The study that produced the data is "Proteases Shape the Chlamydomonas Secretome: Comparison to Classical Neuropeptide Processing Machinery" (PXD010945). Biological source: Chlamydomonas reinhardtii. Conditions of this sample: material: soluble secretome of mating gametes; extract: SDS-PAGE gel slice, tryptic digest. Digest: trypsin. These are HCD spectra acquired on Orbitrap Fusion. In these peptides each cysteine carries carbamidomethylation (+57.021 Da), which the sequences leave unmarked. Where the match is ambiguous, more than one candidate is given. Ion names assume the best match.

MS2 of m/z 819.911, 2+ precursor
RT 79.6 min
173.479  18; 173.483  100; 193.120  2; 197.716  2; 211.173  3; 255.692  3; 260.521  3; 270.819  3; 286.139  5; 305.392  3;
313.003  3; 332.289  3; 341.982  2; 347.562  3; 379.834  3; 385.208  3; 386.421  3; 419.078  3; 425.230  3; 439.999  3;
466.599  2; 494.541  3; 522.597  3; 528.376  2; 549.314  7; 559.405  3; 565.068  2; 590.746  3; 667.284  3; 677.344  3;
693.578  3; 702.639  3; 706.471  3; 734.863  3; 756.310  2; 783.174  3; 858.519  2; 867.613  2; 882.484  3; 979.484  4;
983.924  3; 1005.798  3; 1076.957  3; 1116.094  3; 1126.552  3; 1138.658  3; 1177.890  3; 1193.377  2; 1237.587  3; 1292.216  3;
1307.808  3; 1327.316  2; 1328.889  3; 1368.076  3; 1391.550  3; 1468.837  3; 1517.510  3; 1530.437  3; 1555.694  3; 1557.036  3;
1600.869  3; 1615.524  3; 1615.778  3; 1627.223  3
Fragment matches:
549.31	y5
979.48	y9
1126.55	y10 +F
677.34	y12^2 +VQ
286.14	b3 +GDI
385.21	b4 +V
1237.59	y11-NH3
Leading candidate: GDIVQFDISDPAHPK [0.90]
Elemental formula: C73H111N19O24
Calculated monoisotopic mass: 1637.8049 Da
Matched intensity: 10%
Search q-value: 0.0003
Protein: Uncharacterized protein (CHLRE_03g166050v5, A8IFC8)
Species: Chlamydomonas reinhardtii